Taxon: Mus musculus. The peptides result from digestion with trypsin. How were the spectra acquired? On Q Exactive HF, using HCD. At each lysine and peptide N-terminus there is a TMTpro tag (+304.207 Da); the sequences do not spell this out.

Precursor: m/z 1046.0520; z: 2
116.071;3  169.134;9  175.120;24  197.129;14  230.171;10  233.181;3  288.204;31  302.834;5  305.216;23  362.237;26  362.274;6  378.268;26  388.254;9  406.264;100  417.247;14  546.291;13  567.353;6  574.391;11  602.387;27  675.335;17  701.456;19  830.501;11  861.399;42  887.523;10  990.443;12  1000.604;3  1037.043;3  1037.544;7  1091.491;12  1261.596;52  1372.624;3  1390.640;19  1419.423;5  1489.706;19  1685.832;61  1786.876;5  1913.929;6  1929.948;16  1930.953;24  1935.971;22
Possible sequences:
1) TPVVEGLTEGEEEELR (0.99)
Modified residues: only the fixed ones; Monoisotopic mass: 2090.0704 Da; Share of listed intensity explained: 80%; Bond coverage: 13 of 15; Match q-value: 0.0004; Protein's organism: Mus musculus
Peak labels:
116.071;3[n/a]  169.134;9[PV-CO internal]  175.120;24[y1]  197.129;14[PV internal]  230.171;10[n/a]  233.181;3[n/a]  288.204;31[y2]  302.834;5[n/a]  305.216;23[tag ion]  362.237;26[n/a]  362.274;6[n/a]  378.268;26[a1]  388.254;9[n/a]  406.264;100[b1]  417.247;14[y3]  546.291;13[y4]  567.353;6[n/a]  574.391;11[a3]  602.387;27[b3]  675.335;17[y5]  701.456;19[b4]  830.501;11[b5]  861.399;42[y7]  887.523;10[b6]  990.443;12[y8]  1000.604;3[b7]  1037.043;3[precursor-H2O++]  1037.544;7[precursor-NH3++]  1091.491;12[y9]  1261.596;52[y11]  1372.624;3[y12-H2O]  1390.640;19[y12]  1419.423;5[n/a]  1489.706;19[y13]  1685.832;61[y15]  1786.876;5[n/a]  1913.929;6[n/a]  1929.948;16[n/a]  1930.953;24[n/a]  1935.971;22[n/a]